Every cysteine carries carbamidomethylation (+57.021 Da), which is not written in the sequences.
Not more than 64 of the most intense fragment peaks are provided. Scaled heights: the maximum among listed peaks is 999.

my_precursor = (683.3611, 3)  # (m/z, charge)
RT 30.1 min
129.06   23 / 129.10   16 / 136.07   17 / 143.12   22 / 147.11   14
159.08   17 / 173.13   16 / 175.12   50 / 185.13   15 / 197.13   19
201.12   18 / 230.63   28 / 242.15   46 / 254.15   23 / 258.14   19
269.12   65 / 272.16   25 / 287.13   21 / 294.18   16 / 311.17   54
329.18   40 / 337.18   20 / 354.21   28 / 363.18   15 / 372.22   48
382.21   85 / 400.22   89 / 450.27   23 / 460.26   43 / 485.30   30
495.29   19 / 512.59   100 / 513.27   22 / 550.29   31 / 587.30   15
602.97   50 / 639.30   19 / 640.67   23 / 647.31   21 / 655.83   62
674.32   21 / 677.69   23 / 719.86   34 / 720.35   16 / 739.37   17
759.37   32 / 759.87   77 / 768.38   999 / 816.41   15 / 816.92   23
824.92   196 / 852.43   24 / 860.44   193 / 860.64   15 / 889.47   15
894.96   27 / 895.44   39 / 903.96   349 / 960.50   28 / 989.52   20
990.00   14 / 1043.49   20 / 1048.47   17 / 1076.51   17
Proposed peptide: AGLSALPQHIVSNNADRER
Probability correct: 0.99
Chemical formula: C85H142N30O29
Precursor error: +2.7 ppm
Intensity explained: 82%
Cleavages seen: 10 of 18
Interpreted peaks:
- 175.12: y1 +R
- 460.26: y3 +RE
- 230.63: y3^2+
- 587.30: y10^2+
- 655.83: y11^2+ +H
- 719.86: y12^2+ +Q
- 768.38: y13^2+ +P
- 824.92: y14^2+ +L
- 860.44: y15^2+ +A
- 903.96: y16^2+ +S
- 602.97: y16^3+
- 960.50: y17^2+ +L
- 640.67: y17^3+
- 129.06: b2 +AG
- 242.15: b3 +L
- 329.18: b4 +S
- 400.22: b5 +A
- 287.13: y2-NH3
- 1043.49: y9-NH3
- 647.31: y11-NH3^2+
- 759.37: y13-H2O^2+
- 759.87: y13-NH3^2+
- 816.41: y14-NH3^2+
- 894.96: y16-H2O^2+
- 895.44: y16-NH3^2+
- 311.17: b4-H2O
- 382.21: b5-H2O
- 495.29: b6-H2O
- 372.22: a5
- 677.69: precursor-NH3^3+
- 159.08: SA internal
- 173.13: LS-CO internal
- 185.13: AL internal
- 201.12: LS internal
- 254.15: LSA-H2O internal
- 258.14: GLS internal
- 272.16: LSA internal
- 363.18: PQH internal

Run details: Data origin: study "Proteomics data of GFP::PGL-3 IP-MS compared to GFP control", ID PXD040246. The sample originates from Caenorhabditis elegans. Conditions of this sample: material: embryos; treatment: heat stress (26 °C); extract: GFP-Trap immunoprecipitation. The digesting enzyme was trypsin. MS2 spectra: HCD, acquired on Orbitrap Exploris 480.